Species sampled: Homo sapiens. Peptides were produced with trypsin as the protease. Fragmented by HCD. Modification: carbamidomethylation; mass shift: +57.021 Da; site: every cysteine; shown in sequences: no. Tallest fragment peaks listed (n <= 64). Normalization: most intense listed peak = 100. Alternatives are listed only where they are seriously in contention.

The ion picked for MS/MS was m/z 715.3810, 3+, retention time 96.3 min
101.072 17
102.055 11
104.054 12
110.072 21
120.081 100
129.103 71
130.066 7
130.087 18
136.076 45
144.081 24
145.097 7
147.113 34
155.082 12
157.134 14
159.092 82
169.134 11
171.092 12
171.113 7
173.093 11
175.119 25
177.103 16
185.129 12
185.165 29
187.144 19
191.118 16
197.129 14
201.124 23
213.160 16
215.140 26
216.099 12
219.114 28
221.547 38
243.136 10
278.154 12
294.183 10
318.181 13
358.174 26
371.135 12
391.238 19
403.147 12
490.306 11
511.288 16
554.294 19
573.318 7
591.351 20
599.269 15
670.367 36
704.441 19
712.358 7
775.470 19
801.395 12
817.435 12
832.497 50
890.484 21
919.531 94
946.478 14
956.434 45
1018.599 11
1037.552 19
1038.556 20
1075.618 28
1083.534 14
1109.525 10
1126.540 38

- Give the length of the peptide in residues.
  21 residues in total.

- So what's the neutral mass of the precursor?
  2143.121 Da, where the mass equals 3 times (m/z − 1.00728).

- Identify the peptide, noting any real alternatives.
  (carb)-KGEPVSAEDLGVSGALTVLMK 0.99

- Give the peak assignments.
    102.055 imm. E
  104.054 imm. M
  129.103 y1-H2O
  130.087 y1-NH3
  147.113 y1
  216.099 SGA internal
  219.114 b4-H2O 2+
  278.154 y2
  358.174 b3
  391.238 y3
  403.147 SAED internal
  490.306 y4
  554.294 b5
  591.351 y5
  599.269 PVSAED internal
  704.441 y6
  712.358 b7
  775.470 y7
  832.497 y8
  919.531 y9
  956.434 b9
  1018.599 y10
  1075.618 y11
  1126.540 b11

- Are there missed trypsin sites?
  1, after K1.

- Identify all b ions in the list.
  b3, b5, b7, b9 and b11.

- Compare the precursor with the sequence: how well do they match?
  The theoretical m/z is 715.3804, which gives an error of +0.8 ppm.